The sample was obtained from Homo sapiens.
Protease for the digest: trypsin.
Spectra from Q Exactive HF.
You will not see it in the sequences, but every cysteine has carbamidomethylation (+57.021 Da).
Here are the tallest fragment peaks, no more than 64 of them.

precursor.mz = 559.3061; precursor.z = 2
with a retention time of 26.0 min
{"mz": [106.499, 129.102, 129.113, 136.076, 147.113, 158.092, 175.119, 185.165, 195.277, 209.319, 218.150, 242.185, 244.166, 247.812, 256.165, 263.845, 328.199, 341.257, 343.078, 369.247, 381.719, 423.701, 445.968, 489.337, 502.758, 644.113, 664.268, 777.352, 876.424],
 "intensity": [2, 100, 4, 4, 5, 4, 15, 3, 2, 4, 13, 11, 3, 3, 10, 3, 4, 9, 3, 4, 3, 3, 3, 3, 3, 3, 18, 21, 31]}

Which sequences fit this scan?
#1 IKVIGNCDAK (prob. 99%)

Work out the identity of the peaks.
- y1-H2O, 129.102
- y1, 147.113
- y2, 218.150
- b2, 242.185
- b3, 341.257
- y9++, 502.758
- y6, 664.268
- y7, 777.352
- y8, 876.424

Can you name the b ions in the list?
b2 and b3.

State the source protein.
Asparaginyl-tRNA synthetase (NARS2, Q96I59), residues 115 to 124.